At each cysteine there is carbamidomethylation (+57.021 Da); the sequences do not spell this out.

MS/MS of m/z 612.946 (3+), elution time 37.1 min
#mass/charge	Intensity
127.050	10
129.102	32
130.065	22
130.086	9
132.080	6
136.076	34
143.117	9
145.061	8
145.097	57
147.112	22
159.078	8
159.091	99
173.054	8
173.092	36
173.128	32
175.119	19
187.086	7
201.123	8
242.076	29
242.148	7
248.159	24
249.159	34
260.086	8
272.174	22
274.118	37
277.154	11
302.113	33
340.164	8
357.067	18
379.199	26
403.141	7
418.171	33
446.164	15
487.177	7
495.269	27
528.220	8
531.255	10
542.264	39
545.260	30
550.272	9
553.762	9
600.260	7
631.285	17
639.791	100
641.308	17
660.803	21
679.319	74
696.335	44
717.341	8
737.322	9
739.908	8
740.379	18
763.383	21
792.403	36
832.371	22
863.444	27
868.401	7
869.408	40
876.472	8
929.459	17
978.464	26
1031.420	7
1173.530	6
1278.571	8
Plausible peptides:
- GSDWLGDQDAIHYMTK (almost certain)
PTMs: none; Bonds covered: 13 of 15; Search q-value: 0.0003; Residues the ladder does not order: G1-S2, G6-D7
Peak labels: 127.050 [b2-H2O] | 129.102 [y1-H2O] | 130.086 [y1-NH3] | 136.076 [immonium Y] | 145.061 [b2] | 147.112 [y1] | 159.091 [immonium W] | 173.054 [int GD] | 242.076 [b3-H2O] | 248.159 [y2] | 260.086 [b3] | 274.118 [int DW-CO] | 302.113 [int DW] | 340.164 [y5++] | 379.199 [y3] | 418.171 [a4] | 446.164 [b4] | 542.264 [y4] | 545.260 [y9-NH3++] | 553.762 [y9++] | 631.285 [y11-NH3++] | 639.791 [y11++] | 679.319 [y5] | 696.335 [y12++] | 792.403 [y6] | 863.444 [y7] | 978.464 [y8] | 1278.571 [y11]

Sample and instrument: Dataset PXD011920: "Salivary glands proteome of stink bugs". Conditions of this sample: material: salivary glands (mature females); extract: soluble protein, trypsin digest. Proteins were subjected to digestion with trypsin. Instrument | Q Exactive Plus.